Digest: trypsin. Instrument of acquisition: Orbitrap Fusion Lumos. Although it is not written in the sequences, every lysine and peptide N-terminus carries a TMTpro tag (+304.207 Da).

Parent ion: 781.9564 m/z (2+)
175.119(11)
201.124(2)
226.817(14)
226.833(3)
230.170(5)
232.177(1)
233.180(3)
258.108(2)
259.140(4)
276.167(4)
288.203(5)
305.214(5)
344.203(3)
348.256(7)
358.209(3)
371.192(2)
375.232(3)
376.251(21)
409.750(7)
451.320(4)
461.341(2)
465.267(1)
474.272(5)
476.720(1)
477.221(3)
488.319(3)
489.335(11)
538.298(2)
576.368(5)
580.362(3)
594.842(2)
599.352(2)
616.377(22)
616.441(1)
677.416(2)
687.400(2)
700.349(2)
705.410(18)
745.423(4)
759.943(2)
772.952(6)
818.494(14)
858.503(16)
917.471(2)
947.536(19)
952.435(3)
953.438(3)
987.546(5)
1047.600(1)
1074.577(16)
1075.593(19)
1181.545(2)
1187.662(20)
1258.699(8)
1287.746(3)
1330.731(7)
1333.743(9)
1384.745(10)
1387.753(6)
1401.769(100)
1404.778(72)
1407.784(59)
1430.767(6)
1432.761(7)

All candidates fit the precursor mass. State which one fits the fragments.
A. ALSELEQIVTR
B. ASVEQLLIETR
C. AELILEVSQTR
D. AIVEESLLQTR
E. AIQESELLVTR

Answer: A, ALSELEQIVTR.

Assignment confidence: very strong
Interpreted peaks:
y1: 175.119
y2-NH3: 259.140
y2: 276.167
whole tag: 305.214
a1: 348.256
y3-NH3: 358.209
int(LEQ): 371.192
y3: 375.232
b1: 376.251
a2: 461.341
y4: 488.319
b2: 489.335
b3: 576.368
y5-NH3: 599.352
y5: 616.377
a4: 677.416
b4-H2O: 687.400
b4: 705.410
y6: 745.423
precursor-H2O²⁺: 772.952
b5: 818.494
y7: 858.503
b6: 947.536
y8: 987.546
a7: 1047.600
y9: 1074.577
b7: 1075.593
y10: 1187.662
b9: 1287.746